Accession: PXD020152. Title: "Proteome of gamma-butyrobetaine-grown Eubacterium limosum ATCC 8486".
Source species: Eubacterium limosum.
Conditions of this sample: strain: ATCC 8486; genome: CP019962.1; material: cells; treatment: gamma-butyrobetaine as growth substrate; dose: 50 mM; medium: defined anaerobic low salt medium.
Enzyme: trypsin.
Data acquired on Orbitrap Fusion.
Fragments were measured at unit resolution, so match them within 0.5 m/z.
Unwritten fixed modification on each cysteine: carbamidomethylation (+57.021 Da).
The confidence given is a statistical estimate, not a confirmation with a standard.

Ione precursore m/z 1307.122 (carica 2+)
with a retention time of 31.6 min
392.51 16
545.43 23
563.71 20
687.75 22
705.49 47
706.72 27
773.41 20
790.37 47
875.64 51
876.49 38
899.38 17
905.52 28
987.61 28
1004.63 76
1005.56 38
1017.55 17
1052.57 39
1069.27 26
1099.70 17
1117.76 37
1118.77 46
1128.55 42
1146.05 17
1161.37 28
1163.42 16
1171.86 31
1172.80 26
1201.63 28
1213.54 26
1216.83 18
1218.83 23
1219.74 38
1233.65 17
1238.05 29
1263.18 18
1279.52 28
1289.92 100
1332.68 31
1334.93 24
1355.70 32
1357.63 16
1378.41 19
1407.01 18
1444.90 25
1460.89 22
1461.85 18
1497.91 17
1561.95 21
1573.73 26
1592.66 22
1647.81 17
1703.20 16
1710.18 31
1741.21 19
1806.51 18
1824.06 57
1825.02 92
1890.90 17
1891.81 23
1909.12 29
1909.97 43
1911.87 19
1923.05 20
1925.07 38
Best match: EAAQYQVDM[+15.9949]TQNTIEGIQTEISK - 99%
Share of listed intensity explained: 40%
Precursor neutral mass: 2612.229 Da
Peak assignments:
- 705.49: y6
- 875.64: y8
- 1004.63: y9
- 1117.76: y10
- 1218.83: y11
- 1332.68: y12
- 1460.89: y13
- 1561.95: y14
- 1824.06: y16
- 1923.05: y17
- 1171.86: y20++
- 790.37: b7
- 905.52: b8
- 1052.57: b9
- 1909.12: b17
- 987.61: y9-NH3
- 1099.70: y10-H2O
- 545.43: b5-H2O
- 773.41: b7-NH3
- 1890.90: b17-H2O
- 1005.56: y9 M+1
- 1461.85: y13 M+1
- 1909.97: b17 M+1